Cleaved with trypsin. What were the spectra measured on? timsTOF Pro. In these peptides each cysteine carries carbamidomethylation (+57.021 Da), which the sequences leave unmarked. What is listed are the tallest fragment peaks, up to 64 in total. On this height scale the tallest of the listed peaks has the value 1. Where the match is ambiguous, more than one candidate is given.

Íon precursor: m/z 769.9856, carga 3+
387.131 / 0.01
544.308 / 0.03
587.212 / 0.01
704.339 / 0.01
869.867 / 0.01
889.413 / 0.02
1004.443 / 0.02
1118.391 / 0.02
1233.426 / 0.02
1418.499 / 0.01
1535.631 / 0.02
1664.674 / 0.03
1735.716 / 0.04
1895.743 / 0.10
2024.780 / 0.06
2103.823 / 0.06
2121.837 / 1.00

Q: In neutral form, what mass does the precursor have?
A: 2306.935 Da, where the mass equals 3 times (m/z − 1.00728).

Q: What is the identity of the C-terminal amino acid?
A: Lysine, i.e. K.

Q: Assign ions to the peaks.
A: 2121.837 = y18 | 1895.743 = y16 | 2103.823 = y18-H2O | 2024.780 = y17 | 1735.716 = y15 | 544.308 = y5 | 1664.674 = y14 | 1535.631 = y13 | 889.413 = y8 | 1004.443 = y9 | 387.131 = PEC internal | 704.339 = y6 | 587.212 = PECAE internal

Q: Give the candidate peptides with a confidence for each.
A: SVPECAESCFHDGQCPATQK - confident, 99%